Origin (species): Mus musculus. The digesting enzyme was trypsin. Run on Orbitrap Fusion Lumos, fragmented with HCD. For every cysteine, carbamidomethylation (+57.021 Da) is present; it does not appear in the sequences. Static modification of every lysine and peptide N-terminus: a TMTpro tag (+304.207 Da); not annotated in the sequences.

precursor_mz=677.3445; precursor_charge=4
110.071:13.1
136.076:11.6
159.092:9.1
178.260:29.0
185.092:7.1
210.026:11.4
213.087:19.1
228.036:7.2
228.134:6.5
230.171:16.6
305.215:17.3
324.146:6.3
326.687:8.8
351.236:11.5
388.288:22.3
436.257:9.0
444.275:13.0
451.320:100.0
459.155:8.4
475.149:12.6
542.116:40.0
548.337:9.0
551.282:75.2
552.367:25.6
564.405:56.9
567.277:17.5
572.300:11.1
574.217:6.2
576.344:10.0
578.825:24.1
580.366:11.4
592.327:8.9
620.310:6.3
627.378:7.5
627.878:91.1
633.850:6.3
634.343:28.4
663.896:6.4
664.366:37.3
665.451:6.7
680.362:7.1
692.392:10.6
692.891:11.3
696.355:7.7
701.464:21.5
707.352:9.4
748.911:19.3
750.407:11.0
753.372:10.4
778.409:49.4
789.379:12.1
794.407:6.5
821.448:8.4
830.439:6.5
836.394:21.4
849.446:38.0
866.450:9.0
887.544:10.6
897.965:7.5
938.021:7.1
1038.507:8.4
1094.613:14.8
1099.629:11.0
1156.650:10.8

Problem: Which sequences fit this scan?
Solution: MDINAPDM[+15.9949]DVQGPDWHLK (prob. 99%)

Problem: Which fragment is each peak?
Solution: y1 = 451.320; b2 = 551.282; y2 = 564.405; b4 = 778.409; b5 = 849.446; b3 = 664.366; y8-NH3++ = 634.343; y7++ = 578.825; y3 = 701.464; int. PD = 213.087; cleaved tag = 305.215; immonium H = 110.071; y4++ = 444.275; int. PDM[+15.9949]D = 475.149; y3++ = 351.236; y9++ isotope = 692.891; y6 = 1099.629; y7 = 1156.650; y4 = 887.544; y9++ = 692.392; immonium W = 159.092; b1 = 436.257; a5 = 821.448; int. PD-CO = 185.092; int. IN = 228.134; int. WH = 324.146; y8-H2O++ = 633.850; int. PDM[+15.9949]DV = 574.217

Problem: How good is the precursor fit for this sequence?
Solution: The theoretical m/z is 677.3432, which gives an error of +1.9 ppm.

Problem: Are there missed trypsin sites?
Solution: No missed sites.

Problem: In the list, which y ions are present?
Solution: y1, y2, y3, y4, y6, y7 and y9.